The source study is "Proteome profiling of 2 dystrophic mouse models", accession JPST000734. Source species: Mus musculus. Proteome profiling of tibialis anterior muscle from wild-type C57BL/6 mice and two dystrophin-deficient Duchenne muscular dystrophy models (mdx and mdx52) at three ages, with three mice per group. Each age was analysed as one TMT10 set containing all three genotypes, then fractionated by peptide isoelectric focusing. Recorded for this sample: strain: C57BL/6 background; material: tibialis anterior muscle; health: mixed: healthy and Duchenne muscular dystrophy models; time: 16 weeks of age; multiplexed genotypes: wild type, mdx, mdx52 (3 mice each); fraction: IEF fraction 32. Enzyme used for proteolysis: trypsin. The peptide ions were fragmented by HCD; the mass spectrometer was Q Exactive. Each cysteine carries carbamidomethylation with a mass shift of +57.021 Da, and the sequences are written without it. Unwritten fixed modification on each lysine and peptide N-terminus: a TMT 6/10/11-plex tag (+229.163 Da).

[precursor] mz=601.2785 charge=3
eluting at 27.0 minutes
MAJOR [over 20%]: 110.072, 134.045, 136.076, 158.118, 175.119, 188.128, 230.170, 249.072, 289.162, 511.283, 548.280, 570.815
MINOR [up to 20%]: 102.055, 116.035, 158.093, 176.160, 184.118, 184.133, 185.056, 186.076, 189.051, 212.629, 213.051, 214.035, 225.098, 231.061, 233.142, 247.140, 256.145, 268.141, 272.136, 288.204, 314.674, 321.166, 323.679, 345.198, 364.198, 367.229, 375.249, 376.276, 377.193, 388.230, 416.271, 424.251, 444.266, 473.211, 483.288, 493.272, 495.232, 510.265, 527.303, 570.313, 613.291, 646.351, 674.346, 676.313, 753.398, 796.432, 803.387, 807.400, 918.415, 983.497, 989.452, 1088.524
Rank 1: HGSYEN[Deamidated]AVHSGALDD (0.99)
Precursor error: +1.1 ppm | Explained intensity: 47% | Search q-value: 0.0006 | Protein's organism: Mus musculus | Observed mass: 1800.814 Da | Stretches of unproven order: S10-L13
Fragment ions:
* 102.06 = imm. E
* 110.07 = imm. H
* 116.04 = y1-H2O
* 134.05 = y1
* 136.08 = imm. Y
* 184.12 = b1^2
* 212.63 = b2^2
* 225.10 = HS internal
* 230.17 = intact tag
* 231.06 = y2-H2O
* 247.14 = b3-H2O^2
* 249.07 = y2
* 256.15 = b3^2
* 367.23 = b1
* 424.25 = b2
* 483.29 = a3
* 493.27 = b3-H2O
* 495.23 = b7^2
* 511.28 = b3
* 613.29 = b9^2
* 646.35 = a4
* 674.35 = b4
* 676.31 = b11-H2O^2
* 803.39 = b5
* 918.42 = b6
* 989.45 = b7
* 1088.52 = b8